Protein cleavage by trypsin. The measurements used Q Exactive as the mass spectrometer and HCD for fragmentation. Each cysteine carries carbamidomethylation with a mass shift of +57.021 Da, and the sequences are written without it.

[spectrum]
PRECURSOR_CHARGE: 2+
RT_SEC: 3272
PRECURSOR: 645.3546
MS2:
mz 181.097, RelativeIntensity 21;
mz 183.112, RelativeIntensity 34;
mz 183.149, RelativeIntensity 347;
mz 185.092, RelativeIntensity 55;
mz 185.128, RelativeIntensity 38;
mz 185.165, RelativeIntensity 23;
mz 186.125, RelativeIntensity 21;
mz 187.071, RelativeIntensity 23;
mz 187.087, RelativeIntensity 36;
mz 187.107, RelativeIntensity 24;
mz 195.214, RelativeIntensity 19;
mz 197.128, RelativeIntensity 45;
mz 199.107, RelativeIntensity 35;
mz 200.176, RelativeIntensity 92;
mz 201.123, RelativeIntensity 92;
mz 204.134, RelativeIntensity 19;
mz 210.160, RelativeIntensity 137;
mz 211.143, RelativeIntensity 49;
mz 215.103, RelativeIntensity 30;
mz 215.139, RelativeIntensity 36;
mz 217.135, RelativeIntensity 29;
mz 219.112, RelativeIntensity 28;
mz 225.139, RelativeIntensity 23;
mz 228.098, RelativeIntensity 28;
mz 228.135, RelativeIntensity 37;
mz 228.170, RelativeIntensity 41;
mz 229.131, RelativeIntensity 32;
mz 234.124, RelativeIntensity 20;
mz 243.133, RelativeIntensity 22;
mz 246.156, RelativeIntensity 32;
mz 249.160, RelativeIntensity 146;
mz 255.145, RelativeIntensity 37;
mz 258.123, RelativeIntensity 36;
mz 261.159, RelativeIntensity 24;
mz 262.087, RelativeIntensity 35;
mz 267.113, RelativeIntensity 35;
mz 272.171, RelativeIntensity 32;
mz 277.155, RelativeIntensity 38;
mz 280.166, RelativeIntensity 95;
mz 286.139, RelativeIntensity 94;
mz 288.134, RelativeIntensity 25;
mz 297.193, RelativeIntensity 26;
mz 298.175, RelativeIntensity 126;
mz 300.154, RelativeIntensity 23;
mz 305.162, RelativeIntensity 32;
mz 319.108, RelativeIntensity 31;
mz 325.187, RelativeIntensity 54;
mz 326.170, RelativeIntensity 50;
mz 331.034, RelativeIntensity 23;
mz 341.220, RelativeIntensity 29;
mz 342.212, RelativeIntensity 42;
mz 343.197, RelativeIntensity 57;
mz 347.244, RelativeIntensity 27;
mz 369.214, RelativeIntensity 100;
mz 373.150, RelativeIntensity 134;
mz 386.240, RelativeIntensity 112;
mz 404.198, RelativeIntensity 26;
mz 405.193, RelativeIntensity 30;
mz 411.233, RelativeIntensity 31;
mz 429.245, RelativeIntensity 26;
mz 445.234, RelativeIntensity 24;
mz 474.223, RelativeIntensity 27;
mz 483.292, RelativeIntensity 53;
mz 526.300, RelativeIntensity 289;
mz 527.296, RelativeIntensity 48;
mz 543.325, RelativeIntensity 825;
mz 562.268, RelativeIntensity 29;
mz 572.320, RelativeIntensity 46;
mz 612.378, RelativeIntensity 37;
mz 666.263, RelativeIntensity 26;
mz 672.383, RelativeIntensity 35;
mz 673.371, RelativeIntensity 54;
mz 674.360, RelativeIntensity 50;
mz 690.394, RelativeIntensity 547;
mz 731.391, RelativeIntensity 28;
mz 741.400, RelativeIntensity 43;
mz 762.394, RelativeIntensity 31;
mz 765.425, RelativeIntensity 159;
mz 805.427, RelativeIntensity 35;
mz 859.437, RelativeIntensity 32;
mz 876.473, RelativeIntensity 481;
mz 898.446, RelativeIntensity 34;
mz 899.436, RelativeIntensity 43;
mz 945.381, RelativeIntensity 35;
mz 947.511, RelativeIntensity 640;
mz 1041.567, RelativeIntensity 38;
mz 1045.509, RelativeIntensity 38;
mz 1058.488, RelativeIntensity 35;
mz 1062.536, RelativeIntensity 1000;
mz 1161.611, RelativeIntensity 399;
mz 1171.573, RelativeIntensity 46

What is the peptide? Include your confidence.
{"KVDAWFPSLAR": "confident"}

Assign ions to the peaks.
183.112: internal-SL-H2O; 185.092: internal-PS; 185.128: internal-LA; 187.071: internal-DA; 187.107: internal-VD-CO; 200.176: a2; 201.123: internal-SL; 210.160: b2-H2O; 211.143: b2-NH3; 215.103: internal-VD; 228.170: b2; 229.131: y2-NH3; 246.156: y2; 258.123: internal-AW; 280.166: internal-PSL-H2O; 286.139: internal-VDA; 298.175: internal-PSL; 325.187: b3-H2O; 326.170: b3-NH3; 342.212: y3-NH3; 343.197: b3; 369.214: internal-PSLA; 373.150: internal-DAW; 405.193: internal-AWF; 429.245: y4-NH3; 526.300: y5-NH3; 543.325: y5; 672.383: y6-H2O; 673.371: y6-NH3; 690.394: y6; 876.473: y7; 947.511: y8; 1045.509: y9-NH3; 1062.536: y9; 1161.611: y10

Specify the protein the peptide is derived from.
Protein kinase domain-containing protein (LMXM_36_6090, E9AU44), residues 221 to 231.